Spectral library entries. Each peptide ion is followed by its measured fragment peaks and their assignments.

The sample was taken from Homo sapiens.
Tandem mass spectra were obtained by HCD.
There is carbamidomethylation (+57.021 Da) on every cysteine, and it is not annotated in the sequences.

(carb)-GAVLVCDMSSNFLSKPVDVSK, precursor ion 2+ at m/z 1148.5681
[172.071,19.2] "b2";
[175.118,2.6];
[197.127,1.9] "int PV";
[213.159,2.5] "int VL";
[216.133,6.3] "y2-H2O";
[226.118,1.7];
[228.133,4.0];
[234.144,14.2] "y2";
[243.144,22.2] "a3";
[271.139,100.0] "b3";
[276.065,3.9] "int CD";
[312.154,8.8] "int PVD";
[333.211,15.9] "y3";
[341.217,2.5];
[367.193,3.4];
[373.187,1.8] "int LVC";
[375.132,2.5] "int VCD";
[383.226,4.2];
[384.223,89.1] "b4";
[411.221,6.5] "int PVDV";
[448.238,17.9] "y4";
[483.291,35.7] "b5";
[488.214,4.7] "int LVCD";
[498.253,2.5] "int PVDVS";
[539.316,2.3];
[547.307,1.7] "y5";
[626.345,6.2] "y6-H2O";
[644.359,74.4] "y6";
[754.440,2.2] "y7-H2O";
[758.346,5.1] "b7";
[769.889,2.6] "y14^2";
[772.452,13.4] "y7";
[842.284,2.0];
[859.485,21.4] "y8";
[889.373,3.5];
[890.407,1.7];
[907.420,6.6] "y16^2";
[956.956,6.4] "y17^2";
[972.568,10.2] "y9";
[976.423,2.4] "b9";
[1013.503,8.6] "y18^2";
[1021.500,1.9];
[1063.033,1.8] "y19^2";
[1063.520,2.3];
[1119.625,6.9] "y10";
[1127.065,14.5];
[1131.527,2.0];
[1140.053,8.8] "precursor-NH3^2";
[1141.626,2.3];
[1233.674,5.3] "y11";
[1281.585,1.7];
[1320.714,8.7] "y12";
[1324.563,7.4] "b12";
[1407.753,12.2] "y13";
[1481.637,1.9];
[1538.782,6.9] "y14";
[1539.796,7.2] "y14 M+1";
[1653.818,8.0] "y15";
[1796.815,4.5] "y16-NH3";
[1813.845,14.8] "y16";
[1912.919,4.3] "y17";
[1913.914,6.5] "y17 M+1";
[1964.921,1.9];
[2164.844,1.7]
Estimated confidence: secure

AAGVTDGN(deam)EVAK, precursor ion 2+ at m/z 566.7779
[84.045,6.4] "imm E-H2O";
[84.081,20.1] "imm K-NH3";
[86.097,18.1];
[101.072,5.1] "int AG-CO";
[102.056,3.6] "imm E";
[110.072,9.5];
[115.087,51.0] "a2";
[129.066,2.7] "int AG";
[129.103,78.5] "y1-H2O";
[130.087,9.3] "y1-NH3";
[136.076,4.9];
[143.082,42.8] "b2";
[147.113,16.5] "y1";
[155.081,3.3];
[157.097,11.5] "int GV";
[173.129,3.6];
[175.119,21.1];
[183.113,3.1];
[187.071,3.0];
[187.108,3.4];
[197.129,3.4];
[200.103,67.4] "b3";
[200.139,6.0] "y2-H2O";
[201.124,6.8] "y2-NH3";
[217.082,3.8] "int TD";
[218.150,14.7] "y2";
[226.119,3.0];
[228.135,5.8] "int AGV";
[253.166,4.7];
[254.151,3.5];
[258.145,6.0] "int GVT";
[271.177,55.7] "a4";
[283.141,2.6];
[299.172,12.4] "b4";
[302.099,3.3] "int GN(deam)E";
[311.172,2.9];
[317.218,8.6] "y3";
[340.129,7.3];
[389.128,4.4] "int TDGN(deam)";
[401.167,2.9] "int GN(deam)EV";
[417.125,3.3] "int DGN(deam)E";
[417.697,4.0] "y8^2";
[446.262,11.0] "y4";
[450.776,3.0];
[486.736,7.2] "y10-H2O^2";
[500.160,4.4];
[508.296,12.5];
[516.195,3.2];
[517.302,6.8];
[518.175,5.9];
[536.248,3.4];
[561.289,3.4] "y5";
[589.244,3.3];
[599.234,5.7];
[617.241,7.5];
[618.312,28.3] "y6";
[688.276,3.4];
[718.383,3.2];
[733.337,31.5] "y7";
[798.324,2.6] "b9-H2O";
[816.379,4.3] "y8-H2O";
[834.384,100.0] "y8";
[933.453,6.4] "y9";
[990.475,23.9] "y10"
Estimated confidence: secure